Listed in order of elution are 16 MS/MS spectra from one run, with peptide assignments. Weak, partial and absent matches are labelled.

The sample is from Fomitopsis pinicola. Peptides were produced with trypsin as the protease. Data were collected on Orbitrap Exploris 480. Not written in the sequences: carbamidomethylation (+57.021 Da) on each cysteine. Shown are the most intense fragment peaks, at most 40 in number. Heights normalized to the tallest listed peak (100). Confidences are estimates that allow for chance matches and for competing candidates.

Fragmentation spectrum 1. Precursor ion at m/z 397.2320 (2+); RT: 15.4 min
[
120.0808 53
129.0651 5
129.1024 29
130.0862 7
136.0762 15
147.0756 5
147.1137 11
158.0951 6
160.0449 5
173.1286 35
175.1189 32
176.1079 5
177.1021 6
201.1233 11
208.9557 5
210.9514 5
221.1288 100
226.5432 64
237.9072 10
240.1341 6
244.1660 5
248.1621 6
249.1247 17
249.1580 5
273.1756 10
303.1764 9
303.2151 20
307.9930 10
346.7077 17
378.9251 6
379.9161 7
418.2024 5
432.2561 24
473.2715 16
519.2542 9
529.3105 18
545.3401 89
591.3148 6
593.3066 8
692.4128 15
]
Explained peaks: -
Suggested sequence: no confident match
Observed mass: 792.449 Da

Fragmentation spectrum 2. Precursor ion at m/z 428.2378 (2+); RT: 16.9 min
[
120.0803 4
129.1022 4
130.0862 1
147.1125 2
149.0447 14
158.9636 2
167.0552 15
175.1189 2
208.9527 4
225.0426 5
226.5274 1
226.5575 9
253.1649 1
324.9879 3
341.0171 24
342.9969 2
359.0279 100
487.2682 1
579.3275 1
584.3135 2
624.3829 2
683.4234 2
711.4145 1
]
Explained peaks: 175.1189 y1 +R | 584.3135 b6
Suggested sequence: LASTPNPR
Estimated confidence: 45%
Observed mass: 854.461 Da

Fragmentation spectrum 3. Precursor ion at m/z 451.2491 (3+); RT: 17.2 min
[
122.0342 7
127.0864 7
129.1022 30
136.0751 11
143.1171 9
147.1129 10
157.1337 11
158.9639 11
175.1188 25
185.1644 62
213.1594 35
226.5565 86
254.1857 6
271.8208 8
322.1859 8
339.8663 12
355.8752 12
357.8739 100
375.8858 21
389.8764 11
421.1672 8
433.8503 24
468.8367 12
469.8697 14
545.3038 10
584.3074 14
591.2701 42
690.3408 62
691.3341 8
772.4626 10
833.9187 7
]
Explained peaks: 175.1188 y1 +R | 545.3038 y4 +ELQ | 772.4626 y6 +KV | 584.3074 y9++ +HEE | 389.8764 y9+++ | 322.1859 b3 +ALH | 691.3341 b6-NH3 | 157.1337 a2
Suggested sequence: ALHEEKVELQR
Estimated confidence: 90%
Formula: C58H98N18O19
Explained intensity: 14%
Backbone bonds with an ion: 5 of 10
Protein: J domain-containing protein (FOMPIDRAFT_160083, S8E203)
Observed mass: 1350.725 Da

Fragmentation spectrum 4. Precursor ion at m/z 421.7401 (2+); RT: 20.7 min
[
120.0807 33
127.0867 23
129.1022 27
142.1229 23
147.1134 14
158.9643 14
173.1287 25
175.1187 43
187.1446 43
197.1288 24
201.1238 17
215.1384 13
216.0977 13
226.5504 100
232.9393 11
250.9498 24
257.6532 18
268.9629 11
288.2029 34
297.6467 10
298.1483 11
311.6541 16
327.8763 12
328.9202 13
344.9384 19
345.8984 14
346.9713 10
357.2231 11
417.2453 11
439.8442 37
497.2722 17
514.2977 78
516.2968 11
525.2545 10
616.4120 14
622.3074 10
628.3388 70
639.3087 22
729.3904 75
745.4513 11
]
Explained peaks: 175.1187 y1 +R | 288.2029 y2 +L | 417.2453 y3 +E | 514.2977 y4 +P | 257.6532 y4++ | 628.3388 y5 +N | 729.3904 y6 +T | 215.1384 b2 +IT | 497.2722 y4-NH3 | 197.1288 b2-H2O | 187.1446 a2 | 216.0977 TN internal
Suggested sequence: ITNPELR
Estimated confidence: 95%
Formula: C36H63N11O12
Explained intensity: 44%
Backbone bonds with an ion: 6 of 6
Observed mass: 841.466 Da

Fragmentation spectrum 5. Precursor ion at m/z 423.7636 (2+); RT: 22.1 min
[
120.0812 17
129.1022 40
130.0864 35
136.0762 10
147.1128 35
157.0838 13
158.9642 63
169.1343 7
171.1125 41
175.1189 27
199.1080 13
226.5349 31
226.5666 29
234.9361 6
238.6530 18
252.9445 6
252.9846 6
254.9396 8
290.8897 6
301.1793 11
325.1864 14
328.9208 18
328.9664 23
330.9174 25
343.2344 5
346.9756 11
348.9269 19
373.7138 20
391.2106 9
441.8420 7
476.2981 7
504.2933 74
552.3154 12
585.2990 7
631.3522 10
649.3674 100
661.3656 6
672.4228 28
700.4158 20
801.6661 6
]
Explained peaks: 147.1128 y1 +K | 343.2344 y3 +PV | 391.2106 b3 +SRF | 504.2933 b4 +L | 301.1793 b5++ +P | 700.4158 b6 +V | 129.1022 y1-H2O | 130.0864 y1-NH3 | 476.2981 a4 | 672.4228 a6 | 120.0812 imm. F
Suggested sequence: SRFLPVK
Estimated confidence: 30%
Observed mass: 845.513 Da

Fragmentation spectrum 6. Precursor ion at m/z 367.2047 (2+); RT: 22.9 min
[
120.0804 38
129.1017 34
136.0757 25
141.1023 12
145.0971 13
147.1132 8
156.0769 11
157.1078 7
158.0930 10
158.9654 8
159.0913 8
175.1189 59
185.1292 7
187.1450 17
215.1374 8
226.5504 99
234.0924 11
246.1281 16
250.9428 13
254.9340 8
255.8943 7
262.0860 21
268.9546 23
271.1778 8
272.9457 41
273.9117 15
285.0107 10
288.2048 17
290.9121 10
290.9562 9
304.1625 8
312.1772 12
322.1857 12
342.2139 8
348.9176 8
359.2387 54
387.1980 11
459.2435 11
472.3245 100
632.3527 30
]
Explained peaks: -
Suggested sequence: unidentified
Observed mass: 732.395 Da

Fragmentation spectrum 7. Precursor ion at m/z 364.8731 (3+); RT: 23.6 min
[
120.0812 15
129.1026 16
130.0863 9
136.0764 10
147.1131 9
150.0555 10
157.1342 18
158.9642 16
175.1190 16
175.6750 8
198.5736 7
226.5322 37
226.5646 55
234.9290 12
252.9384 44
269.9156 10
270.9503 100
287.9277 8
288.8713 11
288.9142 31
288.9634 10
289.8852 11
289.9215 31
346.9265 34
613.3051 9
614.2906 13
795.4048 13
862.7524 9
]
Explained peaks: -
Suggested sequence: no peptide assigned
Observed mass: 1091.597 Da

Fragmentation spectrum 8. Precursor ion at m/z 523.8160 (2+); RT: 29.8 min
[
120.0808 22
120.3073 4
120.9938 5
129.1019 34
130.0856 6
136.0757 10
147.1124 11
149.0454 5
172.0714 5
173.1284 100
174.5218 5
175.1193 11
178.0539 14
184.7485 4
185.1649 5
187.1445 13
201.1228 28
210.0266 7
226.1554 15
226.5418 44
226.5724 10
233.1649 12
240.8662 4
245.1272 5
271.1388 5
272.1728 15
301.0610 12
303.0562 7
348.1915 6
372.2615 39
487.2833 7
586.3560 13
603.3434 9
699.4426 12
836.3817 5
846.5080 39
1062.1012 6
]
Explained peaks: 147.1124 y1 +K | 372.2615 y3 +PK | 487.2833 y4 +D | 586.3560 y5 +V | 699.4426 y6 +I | 846.5080 y7 +F | 201.1228 b2 +TV | 348.1915 b3 +F | 129.1019 y1-H2O | 130.0856 y1-NH3 | 173.1284 a2 | 226.1554 PK internal | 120.0808 imm. F
Suggested sequence: TVFIVDPKK
Estimated confidence: 95%
Formula: C50H83N11O13
Explained intensity: 60%
Backbone bonds with an ion: 6 of 8
Protein: Thioredoxin domain-containing protein (FOMPIDRAFT_1025585, S8DRG3)
Observed mass: 1045.617 Da

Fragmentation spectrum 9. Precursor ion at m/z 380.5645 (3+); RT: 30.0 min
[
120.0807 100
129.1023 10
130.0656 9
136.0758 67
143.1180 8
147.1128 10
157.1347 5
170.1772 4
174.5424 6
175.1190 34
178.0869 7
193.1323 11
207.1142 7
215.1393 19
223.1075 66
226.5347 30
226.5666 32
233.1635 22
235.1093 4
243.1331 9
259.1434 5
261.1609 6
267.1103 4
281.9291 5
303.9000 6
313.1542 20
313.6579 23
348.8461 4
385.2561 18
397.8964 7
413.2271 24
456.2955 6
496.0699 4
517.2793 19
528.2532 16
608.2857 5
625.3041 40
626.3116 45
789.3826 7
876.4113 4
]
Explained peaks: 175.1190 y1 +R | 385.2561 y3 +PL | 193.1323 y3++ | 456.2955 y4 +A
Suggested sequence: LKEELAAPLR
Estimated confidence: 25%
Observed mass: 1138.672 Da

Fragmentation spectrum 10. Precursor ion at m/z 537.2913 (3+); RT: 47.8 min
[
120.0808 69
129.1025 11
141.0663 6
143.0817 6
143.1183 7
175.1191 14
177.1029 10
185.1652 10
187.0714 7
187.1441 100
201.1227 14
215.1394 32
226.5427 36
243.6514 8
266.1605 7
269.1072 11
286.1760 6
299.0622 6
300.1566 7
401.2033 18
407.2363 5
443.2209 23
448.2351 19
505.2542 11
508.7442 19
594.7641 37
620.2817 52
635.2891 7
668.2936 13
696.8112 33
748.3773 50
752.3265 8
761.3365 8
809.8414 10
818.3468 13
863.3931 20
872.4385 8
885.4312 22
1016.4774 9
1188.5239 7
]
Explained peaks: 175.1191 y1 +R | 872.4385 y8 | 505.2542 y9++ +H | 143.0817 b2 +AA | 120.0808 imm. F
Suggested sequence: AAVVFIHGFAEHVGR
Estimated confidence: 40%
Observed mass: 1608.852 Da

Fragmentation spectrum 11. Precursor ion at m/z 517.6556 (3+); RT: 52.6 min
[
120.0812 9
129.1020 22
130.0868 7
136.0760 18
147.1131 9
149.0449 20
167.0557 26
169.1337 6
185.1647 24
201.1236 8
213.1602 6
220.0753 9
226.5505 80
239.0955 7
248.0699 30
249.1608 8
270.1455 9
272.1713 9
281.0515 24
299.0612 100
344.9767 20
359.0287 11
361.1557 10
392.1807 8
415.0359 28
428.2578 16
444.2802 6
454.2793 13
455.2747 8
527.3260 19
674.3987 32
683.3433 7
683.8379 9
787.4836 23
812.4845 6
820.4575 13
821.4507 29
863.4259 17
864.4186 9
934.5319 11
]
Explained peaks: 147.1131 y1 +K | 444.2802 y4 +PVT | 812.4845 y8 | 455.2747 y9++ +P | 129.1020 y1-H2O | 130.0868 y1-NH3
Suggested sequence: KIVSITPPTGLPVTK
Estimated confidence: 85%
Formula: C72H127N17O20
Explained intensity: 8%
Backbone bonds with an ion: 4 of 14
Protein: Uncharacterized protein (FOMPIDRAFT_1164916, S8E5Y8)
Observed mass: 1549.945 Da
Probable co-eluting peptide: SCIFVGVPR/2 at m/z 517.78, with 248.0699 b2 | 272.1713 y2 | 361.1557 b3 | 527.3260 y5 | 674.3987 y6 | 787.4836 y7

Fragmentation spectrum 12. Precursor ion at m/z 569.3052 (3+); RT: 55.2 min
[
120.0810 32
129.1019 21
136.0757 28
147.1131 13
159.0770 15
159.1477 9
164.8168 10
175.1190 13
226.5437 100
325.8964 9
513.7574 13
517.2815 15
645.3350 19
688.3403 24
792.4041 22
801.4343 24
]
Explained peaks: 175.1190 y1 +R | 517.2815 y4 +NEV | 645.3350 y5 +Q | 792.4041 y6 +F | 688.3403 b6 | 801.4343 b7 +L | 120.0810 imm. F | 136.0757 imm. Y
Suggested sequence: RPPSSYLLFQNEVR
Estimated confidence: 90%
Formula: C77H120N22O22
Explained intensity: 48%
Backbone bonds with an ion: 6 of 13
Observed mass: 1704.894 Da

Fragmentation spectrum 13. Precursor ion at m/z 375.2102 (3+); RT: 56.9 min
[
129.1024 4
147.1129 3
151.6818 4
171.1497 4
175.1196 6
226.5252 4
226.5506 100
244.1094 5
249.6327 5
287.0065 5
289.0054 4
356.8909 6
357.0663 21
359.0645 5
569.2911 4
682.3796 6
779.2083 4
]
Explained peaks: 175.1196 y1 +R | 249.6327 y3++ +HW | 569.2911 y4 +A | 682.3796 y5 +L | 171.1497 a2
Suggested sequence: VVGWLAHWR
Estimated confidence: 90%
Formula: C55H78N16O10
Explained intensity: 13%
Backbone bonds with an ion: 4 of 8
Observed mass: 1122.609 Da

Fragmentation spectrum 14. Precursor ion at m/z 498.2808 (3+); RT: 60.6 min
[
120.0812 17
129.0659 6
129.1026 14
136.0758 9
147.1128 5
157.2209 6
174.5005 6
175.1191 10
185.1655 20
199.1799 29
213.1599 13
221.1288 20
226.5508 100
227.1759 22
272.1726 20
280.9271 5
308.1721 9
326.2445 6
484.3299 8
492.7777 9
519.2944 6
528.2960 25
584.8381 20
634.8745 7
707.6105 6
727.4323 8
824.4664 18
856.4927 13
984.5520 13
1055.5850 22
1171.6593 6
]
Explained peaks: -
Suggested sequence: not identified
Observed mass: 1491.821 Da

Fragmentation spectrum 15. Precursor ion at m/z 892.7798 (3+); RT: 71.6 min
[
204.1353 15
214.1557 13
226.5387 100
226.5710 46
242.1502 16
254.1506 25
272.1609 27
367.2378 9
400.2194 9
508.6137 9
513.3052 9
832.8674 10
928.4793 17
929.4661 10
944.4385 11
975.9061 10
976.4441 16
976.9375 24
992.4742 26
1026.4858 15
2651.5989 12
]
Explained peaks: -
Suggested sequence: unknown
Observed mass: 2675.318 Da

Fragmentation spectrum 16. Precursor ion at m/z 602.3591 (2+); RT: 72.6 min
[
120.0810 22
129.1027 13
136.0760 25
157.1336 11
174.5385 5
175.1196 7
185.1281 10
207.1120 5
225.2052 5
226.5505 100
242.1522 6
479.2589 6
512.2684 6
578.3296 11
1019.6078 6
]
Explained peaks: 578.3296 y5 | 1019.6078 y9 | 185.1281 b2 +LA | 129.1027 y1-H2O | 157.1336 a2 | 120.0810 imm. F
Suggested sequence: LAKALEGFQVK
Estimated confidence: 55%
Not ruled out: LAGASLLVFANK [5%]
More than one peptide fits the precursor and some of the fragments.
Observed mass: 1202.704 Da